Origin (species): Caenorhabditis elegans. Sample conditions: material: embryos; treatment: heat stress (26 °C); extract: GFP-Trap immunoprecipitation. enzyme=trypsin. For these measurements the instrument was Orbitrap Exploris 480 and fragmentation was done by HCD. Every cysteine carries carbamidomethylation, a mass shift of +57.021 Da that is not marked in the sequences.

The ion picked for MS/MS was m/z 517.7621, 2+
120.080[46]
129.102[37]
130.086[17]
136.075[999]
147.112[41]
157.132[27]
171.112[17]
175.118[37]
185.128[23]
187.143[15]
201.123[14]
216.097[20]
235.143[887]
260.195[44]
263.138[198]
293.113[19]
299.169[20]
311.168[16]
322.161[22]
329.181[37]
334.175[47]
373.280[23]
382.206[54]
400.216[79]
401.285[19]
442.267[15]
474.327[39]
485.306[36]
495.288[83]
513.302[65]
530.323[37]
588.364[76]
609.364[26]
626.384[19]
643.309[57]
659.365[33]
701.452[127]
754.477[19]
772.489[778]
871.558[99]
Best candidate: (-17.03)-QTYEELLR, probability 0.65; another sequence or form, probability 0.35
Peak assignments:
120.080[46] = ?
129.102[37] = ?
130.086[17] = ?
136.075[999] = imm(Y)
147.112[41] = ?
157.132[27] = ?
171.112[17] = ?
175.118[37] = y1
185.128[23] = ?
187.143[15] = ?
201.123[14] = ?
216.097[20] = ?
235.143[887] = ?
260.195[44] = ?
263.138[198] = ?
293.113[19] = ?
299.169[20] = ?
311.168[16] = ?
322.161[22] = ?
329.181[37] = ?
334.175[47] = ?
373.280[23] = ?
382.206[54] = ?
400.216[79] = ?
401.285[19] = y3
442.267[15] = ?
474.327[39] = ?
485.306[36] = ?
495.288[83] = ?
513.302[65] = y4-NH3
530.323[37] = y4
588.364[76] = ?
609.364[26] = ?
626.384[19] = ?
643.309[57] = ?
659.365[33] = y5
701.452[127] = ?
754.477[19] = ?
772.489[778] = ?
871.558[99] = ?